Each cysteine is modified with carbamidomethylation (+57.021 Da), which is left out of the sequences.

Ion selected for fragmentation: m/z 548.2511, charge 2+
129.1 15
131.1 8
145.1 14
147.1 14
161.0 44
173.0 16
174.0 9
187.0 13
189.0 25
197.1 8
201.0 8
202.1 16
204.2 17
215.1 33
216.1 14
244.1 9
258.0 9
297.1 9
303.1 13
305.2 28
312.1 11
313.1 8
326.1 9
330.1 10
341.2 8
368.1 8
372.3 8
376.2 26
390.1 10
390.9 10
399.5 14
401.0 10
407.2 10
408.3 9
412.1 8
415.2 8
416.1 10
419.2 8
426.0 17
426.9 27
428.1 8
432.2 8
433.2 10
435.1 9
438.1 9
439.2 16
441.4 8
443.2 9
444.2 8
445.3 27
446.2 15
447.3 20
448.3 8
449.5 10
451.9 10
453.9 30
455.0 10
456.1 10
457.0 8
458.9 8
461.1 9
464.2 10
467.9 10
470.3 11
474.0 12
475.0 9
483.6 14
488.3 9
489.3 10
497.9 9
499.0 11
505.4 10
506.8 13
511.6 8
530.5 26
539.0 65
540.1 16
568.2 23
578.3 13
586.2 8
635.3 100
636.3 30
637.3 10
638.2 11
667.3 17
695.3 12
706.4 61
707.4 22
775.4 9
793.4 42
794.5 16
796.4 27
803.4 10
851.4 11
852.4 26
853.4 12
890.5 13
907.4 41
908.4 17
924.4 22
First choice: GMNSAGMAATGK, near certain
Calculated mass: 1094.4849 Da | Precursor mass error: +2.5 ppm | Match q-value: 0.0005
Annotated peaks: {"y1": 147.1, "a2": 161.0, "b2": 189.0, "y2": 204.2, "b3": 303.1, "y3": 305.2, "y4": 376.2, "a5": 433.2, "b5-H2O": 443.2, "y5": 447.3, "y5 isotope": 448.3, "precursor-H2O++": 539.0, "y6": 578.3, "y7": 635.3, "y7 isotope": 636.3, "y8": 706.4, "y8 isotope": 707.4, "y9-H2O": 775.4, "y9": 793.4, "y9 isotope": 794.5, "y10": 907.4, "y10 isotope": 908.4}

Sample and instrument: For digestion, trypsin was used. How were the spectra acquired? On Orbitrap Fusion, using HCD. Low-resolution MS/MS; allow 0.5 m/z on fragment masses.